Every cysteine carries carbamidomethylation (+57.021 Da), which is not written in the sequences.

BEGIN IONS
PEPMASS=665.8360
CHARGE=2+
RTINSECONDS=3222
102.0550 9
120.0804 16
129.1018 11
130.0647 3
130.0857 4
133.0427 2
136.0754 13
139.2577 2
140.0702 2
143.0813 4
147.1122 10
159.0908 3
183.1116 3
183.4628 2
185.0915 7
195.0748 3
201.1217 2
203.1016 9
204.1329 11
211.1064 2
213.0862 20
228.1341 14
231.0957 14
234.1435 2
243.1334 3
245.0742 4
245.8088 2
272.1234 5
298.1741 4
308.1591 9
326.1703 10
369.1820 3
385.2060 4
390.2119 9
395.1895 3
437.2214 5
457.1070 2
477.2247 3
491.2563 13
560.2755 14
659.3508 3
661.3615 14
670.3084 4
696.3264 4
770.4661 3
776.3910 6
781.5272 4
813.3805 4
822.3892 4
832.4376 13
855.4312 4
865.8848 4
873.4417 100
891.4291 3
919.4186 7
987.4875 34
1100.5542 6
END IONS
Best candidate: ETINPDGLTWGK, 0.99
Molecular formula: C59H91N15O20 | Calculated monoisotopic mass: 1329.6565 Da | Intensity explained: 66% | Source protein: Translation elongation factor EF1B beta/delta subunit guanine nucleotide exchange domain-containing protein (GSPATT00030684001, A0BNC9) | Residues: 167-178 | Taxon: Paramecium tetraurelia | Measured neutral mass: 1329.657 Da
Fragment ions:
  873.4417 y8
  987.4875 y9
  213.0862 b2-H2O
  661.3615 y6
  231.0957 b2
  228.1341 int. IN
  491.2563 y4
  129.1018 y1-H2O
  204.1329 y2
  147.1122 y1
  326.1703 b3-H2O
  102.0550 a1
  390.2119 y3
  203.1016 a2
  776.3910 y7
  1100.5542 y10
  437.2214 y8(2+)
  822.3892 b8-H2O
  855.4312 y8-H2O
  670.3084 b6
  130.0857 y1-NH3
  159.0908 immonium W

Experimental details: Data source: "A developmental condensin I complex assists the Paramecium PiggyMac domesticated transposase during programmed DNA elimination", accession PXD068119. The sample under study is from Paramecium tetraurelia. Protease: trypsin. The instrument in this experiment was timsTOF Pro 2.